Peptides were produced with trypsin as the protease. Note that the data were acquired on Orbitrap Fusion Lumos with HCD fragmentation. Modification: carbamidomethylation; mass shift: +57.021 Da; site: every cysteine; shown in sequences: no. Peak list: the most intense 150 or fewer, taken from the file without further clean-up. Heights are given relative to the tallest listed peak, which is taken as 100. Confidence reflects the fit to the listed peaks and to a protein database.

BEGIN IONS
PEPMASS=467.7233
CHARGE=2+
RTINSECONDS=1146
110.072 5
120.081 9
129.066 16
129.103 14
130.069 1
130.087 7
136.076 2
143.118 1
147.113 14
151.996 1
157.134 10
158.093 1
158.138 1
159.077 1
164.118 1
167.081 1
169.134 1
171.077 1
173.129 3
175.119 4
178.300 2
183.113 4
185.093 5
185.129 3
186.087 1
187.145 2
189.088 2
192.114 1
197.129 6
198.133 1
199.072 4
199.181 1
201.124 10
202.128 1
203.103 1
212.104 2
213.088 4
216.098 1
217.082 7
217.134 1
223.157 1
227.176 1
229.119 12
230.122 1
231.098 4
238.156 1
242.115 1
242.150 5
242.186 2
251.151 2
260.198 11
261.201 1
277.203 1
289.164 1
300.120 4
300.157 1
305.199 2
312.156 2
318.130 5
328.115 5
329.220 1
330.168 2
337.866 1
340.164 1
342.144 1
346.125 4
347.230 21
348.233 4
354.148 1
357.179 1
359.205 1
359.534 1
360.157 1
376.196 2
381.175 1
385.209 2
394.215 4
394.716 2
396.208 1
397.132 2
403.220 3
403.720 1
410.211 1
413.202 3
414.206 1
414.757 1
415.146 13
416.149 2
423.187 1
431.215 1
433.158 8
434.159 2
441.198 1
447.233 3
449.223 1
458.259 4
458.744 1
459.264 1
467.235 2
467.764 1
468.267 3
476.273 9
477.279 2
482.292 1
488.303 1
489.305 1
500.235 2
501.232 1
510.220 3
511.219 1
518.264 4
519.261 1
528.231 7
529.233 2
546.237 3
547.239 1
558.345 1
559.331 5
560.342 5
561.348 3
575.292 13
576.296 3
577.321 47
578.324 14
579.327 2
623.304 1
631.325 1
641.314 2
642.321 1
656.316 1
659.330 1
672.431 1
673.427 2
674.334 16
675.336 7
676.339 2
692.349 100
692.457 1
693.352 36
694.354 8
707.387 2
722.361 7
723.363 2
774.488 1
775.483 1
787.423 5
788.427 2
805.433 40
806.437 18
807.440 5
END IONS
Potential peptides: {"DPFGAASGGR": 0.90}
Modified residues: none; Molecular formula: C39H59N13O14; Precursor mass error: +1.7 ppm; Explained intensity: 8%; Backbone bonds with an ion: 7 of 9
Peak labels: 120.08: imm F | 158.09: y1-NH3 | 175.12: y1 | 185.09: a2 | 213.09: b2 | 289.16: y3 | 342.14: b3-H2O | 360.16: b3 | 376.20: y4 | 410.21: y9 2+ | 447.23: y5 | 575.29: y7 | 576.30: y7 iso1 | 722.36: y8 | 723.36: y8 iso1